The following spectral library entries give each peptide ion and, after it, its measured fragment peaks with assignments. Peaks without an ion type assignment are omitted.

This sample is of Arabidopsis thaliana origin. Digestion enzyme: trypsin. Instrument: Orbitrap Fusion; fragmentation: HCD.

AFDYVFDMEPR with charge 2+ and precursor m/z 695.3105
120.080[39](imm F) 136.075[52](imm Y) 191.118[42](a2+) 219.112[22](b2+) 255.145[15](y2-NH3+) 272.172[56](y2+) 334.140[48](b3+) 378.167[11](internal-DYV)
469.206[17](a4+) 497.208[9](b4+) 532.258[34](y4+) 647.284[22](y5+) 794.351[100](y6+) 893.421[44](y7+) 1056.478[21](y8+) 1171.512[31](y9+)
Est. probability: 99%

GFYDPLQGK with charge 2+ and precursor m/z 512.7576
84.044[1](imm Q-NH3) 84.081[2](imm K-NH3) 86.096[3](imm L/I) 101.071[2](imm Q) 120.081[52](imm F) 129.102[3](y1-H2O+) 136.076[67](imm Y) 147.113[2](y1+)
177.102[99](a2+) 183.149[5](internal-PL-CO) 186.087[1](internal-QG) 186.124[1](y2-H2O+) 204.134[8](y2+) 205.097[17](b2+) 211.144[5](internal-PL) 213.087[1](internal-DP)
242.150[2](internal-LQ) 251.102[8](internal-YD-CO) 271.669[10](y5++) 279.098[11](internal-YD) 314.183[8](y3-H2O+) 315.167[12](y3-NH3+) 326.171[2](internal-DPL) 332.193[18](y3+)
339.203[15](internal-PLQ) 368.162[2](b3+) 376.150[1](internal-YDP) 396.224[2](internal-PLQG) 426.165[1](internal-FYD) 445.277[7](y4+) 454.229[4](internal-DPLQ) 489.236[2](internal-YDPL)
503.757[1](prec-H2O++) 525.303[4](y5-NH3+) 542.330[100](y5+) 639.349[1](y6-H2O+) 640.326[1](y6-NH3+) 657.356[26](y6+) 820.419[30](y7+)
Est. probability: 99%

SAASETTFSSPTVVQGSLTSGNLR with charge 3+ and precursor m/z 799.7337
120.081[5](imm F) 131.082[9](a2+) 159.076[13](b2+) 175.118[10](y1+) 181.096[7](internal-PT-H2O) 199.107[5](internal-PT) 228.134[8](internal-VQ) 230.114[10](b3+)
298.178[6](internal-PTV) 402.244[6](y3+) 428.177[7](b5-H2O+) 459.267[18](y4+) 507.772[6](y10-H2O++) 546.302[33](y5+) 630.279[7](b7-H2O+) 647.349[66](y6+)
760.436[15](y7+) 795.351[6](b8+) 847.466[31](y8+) 886.482[8](y9-H2O+) 904.488[100](y9+) 951.416[5](b10-H2O+) 1014.529[10](y10-H2O+) 1015.519[21](y10-NH3+)
1032.548[60](y10+) 1131.614[23](y11+) 1149.501[7](b12-H2O+) 1230.666[5](y12+) 1248.579[7](b13-H2O+)
Est. probability: 99%